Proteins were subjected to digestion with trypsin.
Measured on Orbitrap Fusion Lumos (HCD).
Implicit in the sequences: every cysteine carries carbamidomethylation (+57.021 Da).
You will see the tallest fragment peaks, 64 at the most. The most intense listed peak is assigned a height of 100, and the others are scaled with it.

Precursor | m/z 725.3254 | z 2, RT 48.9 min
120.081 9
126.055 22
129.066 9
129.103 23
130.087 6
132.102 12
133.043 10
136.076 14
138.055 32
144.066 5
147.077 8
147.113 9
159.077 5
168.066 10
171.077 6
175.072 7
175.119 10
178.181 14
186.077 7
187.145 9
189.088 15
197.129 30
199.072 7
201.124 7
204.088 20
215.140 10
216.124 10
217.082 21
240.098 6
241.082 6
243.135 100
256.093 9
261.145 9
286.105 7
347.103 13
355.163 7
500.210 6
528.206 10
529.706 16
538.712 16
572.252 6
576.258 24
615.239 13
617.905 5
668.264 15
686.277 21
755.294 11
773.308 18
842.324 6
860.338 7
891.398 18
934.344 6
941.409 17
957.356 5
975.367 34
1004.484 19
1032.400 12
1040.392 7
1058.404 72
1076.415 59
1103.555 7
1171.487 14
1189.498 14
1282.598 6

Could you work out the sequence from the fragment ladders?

Charge 2+ and m/z 725.3254 put the neutral mass of the precursor at 1448.636 Da.

b ions read from the N-terminal end; the starting point is a proton (1.007):
b2 175.072: +174.065 = maybe S + S
b? 528.206: +353.134 = an unread stretch
b? 615.239: +87.033 = S
b? 686.277: +71.038 = A
b? 773.308: +87.031 = S
b? 860.338: +87.030 = S
b? 975.367: +115.029 = D
b? 1076.415: +101.048 = T
b? 1189.498: +113.083 = L/I
What remains between the final b ion and the whole peptide (MH+, less water)? 242.13 = a mass that would fit E + L/I, or K + N

Result: [174.065][353.134]SASSDTL[242.13], incomplete where a mass is shown. I and L are not distinguished.

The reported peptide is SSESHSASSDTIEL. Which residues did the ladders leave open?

174.065: SS, 174.064 by calculation
353.134: ESH, 353.134 by calculation
242.13: EL, 242.127 by calculation
The peptide's calculated mass is 1448.627 Da.

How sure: 0.99
Peak annotations: 132.102 [y1]; 147.077 [a2]; 159.077 [int(SA)]; 175.072 [b2]; 187.145 [int(TI-CO)]; 189.088 [int(SE-CO)]; 197.129 [int(TI-H2O)]; 199.072 [int(SE-H2O)]; 215.140 [int(TI)]; 217.082 [int(SE)]; 243.135 [y2-H2O]; 261.145 [y2]; 286.105 [b3-H2O]; 500.210 [a5]; 528.206 [b5]; 529.706 [b11-H2O^2+]; 538.712 [b11^2+]; 615.239 [b6]; 668.264 [b7-H2O]; 686.277 [b7]; 755.294 [b8-H2O]; 773.308 [b8]; 842.324 [b9-H2O]; 860.338 [b9]; 957.356 [b10-H2O]; 975.367 [b10]; 1058.404 [b11-H2O]; 1076.415 [b11]; 1171.487 [b12-H2O]; 1189.498 [b12]